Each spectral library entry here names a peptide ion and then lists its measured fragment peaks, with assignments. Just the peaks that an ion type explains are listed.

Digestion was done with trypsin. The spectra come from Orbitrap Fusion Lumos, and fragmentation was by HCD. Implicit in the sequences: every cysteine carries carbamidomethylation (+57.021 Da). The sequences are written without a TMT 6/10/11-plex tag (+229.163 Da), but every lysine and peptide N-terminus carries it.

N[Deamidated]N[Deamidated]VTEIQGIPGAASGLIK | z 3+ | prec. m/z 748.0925
155.081 12 internal-PG
186.087 8 internal-QG
226.118 20 internal-PGA
230.169 9 cleaved tag
242.149 6 internal-IQ
297.154 9 internal-PGAA
376.274 39 y1
460.221 21 b2
489.358 35 y2
559.291 21 b3
602.440 12 y3
642.327 12 b4-H2O
659.463 29 y4
660.337 20 b4
761.387 10 a5
771.368 8 b5-H2O
789.381 100 b5
817.532 18 y6
874.470 5 a6
888.568 5 y7
902.464 33 b6
945.588 12 y8
946.593 13 y8 M+1
1030.522 15 b7
1031.523 15 b7 M+1
1042.644 58 y9
1043.647 69 y9 M+1
1087.544 38 b8
1088.547 47 b8 M+1
1200.628 6 b9
Probability correct: 99%

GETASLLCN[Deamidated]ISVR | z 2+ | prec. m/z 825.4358
133.042 8 imm. C(cam)
158.091 10 y1-NH3
159.112 7 internal-SV-CO
175.118 44 y1
187.107 4 internal-SV
201.122 6 internal-SL
230.169 48 cleaved tag
257.159 6 y2-NH3
259.196 5 a1
274.185 9 y2
276.063 11 internal-CN[Deamidated]
287.190 12 b1
344.191 10 y3-NH3
361.218 12 y3
388.238 23 a2
389.148 14 internal-LCN[Deamidated]
416.233 24 b2
456.290 8 y4-H2O
457.274 5 y4-NH3
474.302 100 y4
489.285 6 a3
502.230 4 internal-LLCN[Deamidated]
517.280 26 b3
560.321 6 a4
572.301 4 y5-NH3
588.317 26 b4
647.354 11 a5
657.339 18 b5-H2O
675.348 56 b5
749.360 8 y6
760.439 18 a6
770.422 19 b6-H2O
788.433 60 b6
816.432 5 precursor-H2O^2
862.443 14 y7
873.519 8 a7
901.517 34 b7
975.525 10 y8
1061.544 5 b8
1062.558 17 y9
1133.601 15 y10
1158.562 4 b9-H2O
1159.563 4 b9-H2O M+1
1176.575 52 b9
1234.644 16 y11
Probability correct: 99%

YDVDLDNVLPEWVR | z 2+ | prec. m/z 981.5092
159.091 19 imm. W
175.119 44 y1
227.102 20 internal-PE
230.169 67 cleaved tag
365.236 21 a1
393.232 24 b1
413.179 13 internal-PEW
443.238 14 y3-NH3
460.266 30 y3
508.258 100 b2
512.249 10 internal-PEWV
607.328 14 b3
669.334 26 y5-NH3
686.360 40 y5
722.354 90 b4
799.445 18 y6
835.436 11 b5
950.466 91 b6
972.502 11 precursor-H2O^2
995.529 10 y8-NH3
1012.556 78 y8
1064.507 73 b7
1127.580 18 y9
1135.579 14 a8
1163.574 40 b8
1240.667 40 y10
1276.660 15 b9
1355.691 15 y11
Probability correct: 99%

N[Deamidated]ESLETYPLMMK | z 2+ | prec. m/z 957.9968
136.075 8 imm. Y
211.143 6 internal-PL
230.169 61 cleaved tag
342.184 8 internal-PLM
345.196 31 b1
376.274 38 y1
446.244 22 a2
473.224 4 internal-PLMM
474.238 34 b2
507.314 33 y2
533.275 13 a3
543.259 6 b3-H2O
561.270 54 b3
638.354 36 y3
646.359 27 a4
656.342 5 b4-H2O
674.353 44 b4
751.437 5 y4
775.399 27 a5
803.396 74 b5
848.492 100 y5
876.449 18 a6
886.434 38 b6-H2O
904.444 67 b6
948.991 6 precursor-H2O^2
1011.554 12 y6
1039.510 13 a7
1049.495 18 b7-H2O
1067.505 22 b7
1112.600 13 y7
1164.557 6 b8
1241.641 8 y8
1259.632 5 b9-H2O
Probability correct: 99%